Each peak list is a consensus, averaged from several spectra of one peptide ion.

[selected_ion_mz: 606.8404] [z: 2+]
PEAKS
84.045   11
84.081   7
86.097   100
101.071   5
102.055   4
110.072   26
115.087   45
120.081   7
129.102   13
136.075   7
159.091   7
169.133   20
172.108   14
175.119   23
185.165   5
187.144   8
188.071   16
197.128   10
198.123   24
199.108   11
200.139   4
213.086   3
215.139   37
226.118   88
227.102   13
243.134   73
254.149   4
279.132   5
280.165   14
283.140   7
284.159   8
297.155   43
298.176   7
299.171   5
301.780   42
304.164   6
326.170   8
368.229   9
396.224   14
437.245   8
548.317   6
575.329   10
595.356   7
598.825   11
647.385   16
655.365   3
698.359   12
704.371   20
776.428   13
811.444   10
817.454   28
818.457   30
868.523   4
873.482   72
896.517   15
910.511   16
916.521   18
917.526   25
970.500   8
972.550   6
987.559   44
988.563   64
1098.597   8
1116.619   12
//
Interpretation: PQAVIETLWR (prob. 99%)
Modified residues: none | Chemical formula: C56H89N15O15 | Theoretical neutral mass: 1211.6663 Da | Cleavages seen: 6 of 9 | Protein match: Acetolactate synthase isozyme 3 large subunit (ilvI, P00893) | Order taken from the database: P1-Q2, T7-W9
Peak identities: 175.12 (y1+) | 575.33 (y4+) | 704.37 (y5+) | 817.45 (y6+) | 916.52 (y7+) | 987.56 (y8+) | 226.12 (b2+) | 297.16 (b3+) | 396.22 (b4+) | 1098.60 (y9-NH3+) | 198.12 (a2+) | 368.23 (a4+) | 299.17 (int. QAV) | 84.05 (imm E-H2O) | 86.10 (imm L/I) | 101.07 (imm Q) | 102.06 (imm E) | 159.09 (imm W)

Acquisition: The biological source of the sample is Escherichia coli. Fragmentation was done with HCD.